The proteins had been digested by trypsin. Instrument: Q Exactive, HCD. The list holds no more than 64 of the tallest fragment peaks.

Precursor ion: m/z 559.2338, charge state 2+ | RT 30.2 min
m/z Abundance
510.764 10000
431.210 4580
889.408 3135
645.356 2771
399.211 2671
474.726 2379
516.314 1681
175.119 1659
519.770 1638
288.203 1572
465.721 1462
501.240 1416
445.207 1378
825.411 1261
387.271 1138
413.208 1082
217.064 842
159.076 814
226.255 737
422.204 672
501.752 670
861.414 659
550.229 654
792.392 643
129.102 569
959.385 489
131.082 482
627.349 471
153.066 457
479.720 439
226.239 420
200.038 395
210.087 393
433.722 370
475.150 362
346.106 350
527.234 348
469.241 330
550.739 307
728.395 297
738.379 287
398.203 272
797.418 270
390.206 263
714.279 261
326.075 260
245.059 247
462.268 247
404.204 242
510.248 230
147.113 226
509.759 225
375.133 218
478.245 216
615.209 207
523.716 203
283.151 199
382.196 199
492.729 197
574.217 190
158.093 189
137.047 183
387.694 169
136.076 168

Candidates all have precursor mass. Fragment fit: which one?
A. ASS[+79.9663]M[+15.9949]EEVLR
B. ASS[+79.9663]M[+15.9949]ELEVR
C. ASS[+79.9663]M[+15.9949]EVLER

Choice A (ASS[+79.9663]M[+15.9949]EEVLR).

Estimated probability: 99%
Assignments:
175.119	y1
288.203	y2
387.271	y3
516.314	y4
645.356	y5
792.392	y6
959.385	y7
523.716	y8²⁺
159.076	b2
326.075	b3
158.093	y1-NH3
627.349	y5-H2O
728.395	y6-CH4SO
387.694	y6-H2O²⁺
861.414	y7-H3PO4
431.210	y7-H3PO4²⁺
474.726	y8-H3PO4²⁺
375.133	b4-H3PO4
131.082	a2
510.248	p-H3PO4²⁺
527.234	p-CH4SO²⁺
550.229	p-H2O²⁺